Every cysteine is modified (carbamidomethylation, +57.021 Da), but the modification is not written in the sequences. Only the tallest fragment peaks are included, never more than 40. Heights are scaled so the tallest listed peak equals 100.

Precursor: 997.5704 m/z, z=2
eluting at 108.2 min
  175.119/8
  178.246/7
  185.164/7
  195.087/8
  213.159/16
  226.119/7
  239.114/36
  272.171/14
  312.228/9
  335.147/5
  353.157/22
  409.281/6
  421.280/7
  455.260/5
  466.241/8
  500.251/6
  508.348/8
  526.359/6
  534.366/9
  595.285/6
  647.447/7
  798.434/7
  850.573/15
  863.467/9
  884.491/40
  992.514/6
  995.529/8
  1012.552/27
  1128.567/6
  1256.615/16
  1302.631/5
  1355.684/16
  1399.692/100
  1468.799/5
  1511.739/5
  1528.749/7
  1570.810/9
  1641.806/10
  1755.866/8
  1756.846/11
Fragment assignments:
* 175.12 = y1
* 272.17 = y2
* 884.49 = y8
* 1012.55 = y9
* 1256.62 = y11
* 1355.68 = y12
* 213.16 = b2
* 312.23 = b3
* 526.36 = b5
* 995.53 = y9-NH3
* 508.35 = b5-H2O
* 185.16 = a2
* 500.25 = int. PPSFA
Best match: LVVITLVEDQPPSFAIPR (firm, 99%)
Modified residues: none; Chemical formula: C93H152N22O26; Precursor mass error: +0.7 ppm; Explained intensity: 35%; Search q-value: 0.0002; Protein match: Uncharacterized protein (g.24081, A0A1B6FBI7); Order not shown by the fragments: L1-V2, I4-T5, E8-D9, P11-I16
Further peaks fit a co-eluting peptide: THNLEPYFESFINNLR, charge 2, m/z 997.49; its peaks: b2 239.11, b3 353.16, b4 466.24, b5 595.29, y7 863.47, y8 992.51, y11 1399.69, y14 1755.87

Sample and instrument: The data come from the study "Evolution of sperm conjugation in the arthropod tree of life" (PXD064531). Experimental condition: organism: Cuerna striata; material: spermatostyles (pooled from several males); extract: SDS-PAGE gel slice, in-gel tryptic digest; fraction: gel slice 3. Digest: trypsin. Instrument | Orbitrap Fusion Lumos.